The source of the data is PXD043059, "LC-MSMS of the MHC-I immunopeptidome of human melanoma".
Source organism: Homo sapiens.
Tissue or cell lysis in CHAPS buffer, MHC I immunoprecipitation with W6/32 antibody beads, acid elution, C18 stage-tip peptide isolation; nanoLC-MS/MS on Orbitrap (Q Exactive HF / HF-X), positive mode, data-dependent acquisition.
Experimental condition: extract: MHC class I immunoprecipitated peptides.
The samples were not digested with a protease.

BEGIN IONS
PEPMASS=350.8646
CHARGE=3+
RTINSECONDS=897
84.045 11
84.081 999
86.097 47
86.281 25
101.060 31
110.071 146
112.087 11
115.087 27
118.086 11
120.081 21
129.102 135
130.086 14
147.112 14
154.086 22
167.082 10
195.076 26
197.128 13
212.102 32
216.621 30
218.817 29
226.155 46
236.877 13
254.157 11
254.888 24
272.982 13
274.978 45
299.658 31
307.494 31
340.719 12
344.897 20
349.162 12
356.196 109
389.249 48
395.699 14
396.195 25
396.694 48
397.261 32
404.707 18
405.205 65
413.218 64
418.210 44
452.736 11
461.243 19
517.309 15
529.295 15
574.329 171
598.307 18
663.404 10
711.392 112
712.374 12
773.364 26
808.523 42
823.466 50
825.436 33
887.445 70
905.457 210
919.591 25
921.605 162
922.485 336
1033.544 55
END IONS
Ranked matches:
1) KPNHGQTRL, 0.99
Formula: C44H75N17O13 | Monoisotopic mass: 1049.5730 Da | Share of listed intensity explained: 64% | Bond coverage: 6 of 8 | Precursor neutral mass: 1049.572 Da | Order not shown by the fragments: T7-L9
Fragment assignments: imm Q-NH3 84.05 | imm K-NH3 84.08 | imm L/I 86.10 | imm H 110.07 | imm R-NH3 112.09 | b2 226.16 | internal-PNH 349.16 | y6²⁺ 356.20 | y3 389.25 | y7-NH3²⁺ 404.71 | y7²⁺ 413.22 | y8-H2O²⁺ 452.74 | y4 517.31 | y5 574.33 | y6 711.39 | y7 825.44 | y8-NH3 905.46 | y8 922.49